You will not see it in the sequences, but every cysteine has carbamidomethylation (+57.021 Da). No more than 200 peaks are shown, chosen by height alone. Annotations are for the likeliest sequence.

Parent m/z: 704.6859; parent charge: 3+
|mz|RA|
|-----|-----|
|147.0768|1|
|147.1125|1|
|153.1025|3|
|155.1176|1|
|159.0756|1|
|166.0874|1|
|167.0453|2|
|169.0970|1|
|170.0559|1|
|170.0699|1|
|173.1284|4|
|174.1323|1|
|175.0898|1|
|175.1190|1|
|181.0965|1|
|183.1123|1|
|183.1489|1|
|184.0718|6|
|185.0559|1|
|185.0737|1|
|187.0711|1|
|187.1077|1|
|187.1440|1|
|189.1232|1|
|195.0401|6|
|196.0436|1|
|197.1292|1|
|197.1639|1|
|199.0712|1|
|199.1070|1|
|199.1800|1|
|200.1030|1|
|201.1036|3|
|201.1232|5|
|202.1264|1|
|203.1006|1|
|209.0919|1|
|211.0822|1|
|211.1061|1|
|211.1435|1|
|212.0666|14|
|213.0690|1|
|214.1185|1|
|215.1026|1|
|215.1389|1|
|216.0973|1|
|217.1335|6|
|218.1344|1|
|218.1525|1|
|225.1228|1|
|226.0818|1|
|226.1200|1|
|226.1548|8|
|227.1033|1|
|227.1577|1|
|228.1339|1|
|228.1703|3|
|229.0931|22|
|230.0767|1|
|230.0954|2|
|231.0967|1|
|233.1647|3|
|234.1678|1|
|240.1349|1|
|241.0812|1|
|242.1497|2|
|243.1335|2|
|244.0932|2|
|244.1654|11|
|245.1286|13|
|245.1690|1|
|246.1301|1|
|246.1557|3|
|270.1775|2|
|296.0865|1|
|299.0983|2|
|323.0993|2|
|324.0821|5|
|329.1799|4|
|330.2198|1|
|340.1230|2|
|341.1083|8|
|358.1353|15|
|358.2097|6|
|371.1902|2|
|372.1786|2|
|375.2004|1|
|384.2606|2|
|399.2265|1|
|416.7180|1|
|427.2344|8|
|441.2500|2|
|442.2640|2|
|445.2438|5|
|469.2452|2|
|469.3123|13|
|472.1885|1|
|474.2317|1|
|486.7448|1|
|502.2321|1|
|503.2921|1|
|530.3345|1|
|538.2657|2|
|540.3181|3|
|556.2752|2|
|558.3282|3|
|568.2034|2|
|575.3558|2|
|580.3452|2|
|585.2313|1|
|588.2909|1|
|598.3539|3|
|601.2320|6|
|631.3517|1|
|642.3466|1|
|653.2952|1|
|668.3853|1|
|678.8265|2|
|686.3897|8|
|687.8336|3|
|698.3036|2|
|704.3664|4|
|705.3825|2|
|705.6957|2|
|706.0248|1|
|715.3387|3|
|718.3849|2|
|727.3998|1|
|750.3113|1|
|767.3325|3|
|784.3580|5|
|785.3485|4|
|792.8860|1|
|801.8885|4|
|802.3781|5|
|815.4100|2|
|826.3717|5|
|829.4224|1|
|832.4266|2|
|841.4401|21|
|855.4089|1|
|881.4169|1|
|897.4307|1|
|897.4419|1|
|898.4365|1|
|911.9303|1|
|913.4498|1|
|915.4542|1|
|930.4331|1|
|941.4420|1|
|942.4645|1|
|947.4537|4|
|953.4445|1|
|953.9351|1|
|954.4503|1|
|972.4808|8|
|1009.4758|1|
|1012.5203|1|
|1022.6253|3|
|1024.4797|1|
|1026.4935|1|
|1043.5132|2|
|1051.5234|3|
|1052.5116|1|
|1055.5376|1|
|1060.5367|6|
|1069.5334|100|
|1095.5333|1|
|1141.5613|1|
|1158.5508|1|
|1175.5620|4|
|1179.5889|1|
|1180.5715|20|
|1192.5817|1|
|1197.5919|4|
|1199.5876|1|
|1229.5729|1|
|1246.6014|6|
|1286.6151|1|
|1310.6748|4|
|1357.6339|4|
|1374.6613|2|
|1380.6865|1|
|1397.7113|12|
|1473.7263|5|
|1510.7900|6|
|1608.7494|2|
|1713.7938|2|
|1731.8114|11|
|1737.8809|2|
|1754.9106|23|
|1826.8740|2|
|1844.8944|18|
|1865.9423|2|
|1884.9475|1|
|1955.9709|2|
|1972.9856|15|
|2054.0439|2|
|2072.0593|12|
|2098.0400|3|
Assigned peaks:
147.11: y1
159.08: internal-GE-CO
173.13: internal-IS-CO
174.13: internal-IS-CO 13C
183.11: internal-IS-H2O
187.07: internal-GE
199.11: internal-EP-CO
201.12: internal-IS
202.13: internal-IS 13C
209.09: internal-EP-H2O
211.08: b2-H2O
212.07: b2-NH3
213.07: b2-NH3 13C
216.10: internal-NE-CO
217.13: internal-PF-CO
218.13: internal-PF-CO 13C
226.08: internal-NE-H2O
226.12: internal-QP
226.15: y2-H2O
227.10: internal-EP
227.16: y2-H2O 13C
229.09: b2
230.10: b2 13C
231.10: b2 13C2
242.15: internal-LQ
244.09: internal-NE
244.17: y2
245.13: internal-PF
245.17: y2 13C
246.13: internal-PF 13C
329.18: internal-SLQ
340.12: b3-H2O
341.11: b3-NH3
358.14: b3
358.21: internal-PFI
442.26: internal-ISLQ
445.24: internal-PFIS
469.31: y4
472.19: internal-PMGGE
486.74: y9++
558.33: internal-PFISL
580.35: y5-H2O
585.23: b5-NH3
598.35: y5
601.23: internal-PMGGEE
686.39: internal-PFISLQ
715.34: b6
727.40: y6
784.36: b7-H2O
785.35: b7-NH3
802.38: b7
841.44: y8
897.44: b8-H2O
898.44: b8-NH3
915.45: b8
972.48: y9
1026.49: b9-NH3
1043.51: b9
1051.52: y10-H2O
1052.51: y10-NH3
1069.53: y10
1179.59: y11-H2O
1180.57: y11-NH3
1197.59: y11
1310.67: y12
1380.69: y13-NH3
1397.71: y13
1510.79: y14
1737.88: y16-NH3
1754.91: y16
1865.94: y17-H2O
Ranking:
#1 NNEPFISLQPMGGEEPKPK	99%
Formula: C93H146N24O30S | Theoretical neutral mass: 2111.0357 Da | Precursor error: +0.1 ppm | Share of listed intensity explained: 62% | Bond coverage: 14 of 18 | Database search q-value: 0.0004 | Residues whose order the peaks leave open: P4-F5, P16-K17

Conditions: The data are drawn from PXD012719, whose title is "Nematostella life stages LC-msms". The sample under study is from Nematostella vectensis. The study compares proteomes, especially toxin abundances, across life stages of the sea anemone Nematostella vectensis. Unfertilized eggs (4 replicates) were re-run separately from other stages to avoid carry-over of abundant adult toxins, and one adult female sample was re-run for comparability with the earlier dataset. The protein sample was treated with trypsin for digestion. Instrument for these spectra: Q Exactive. Peaks come from MaxQuant's processed lists, in which most multiply charged fragments are given as 1+.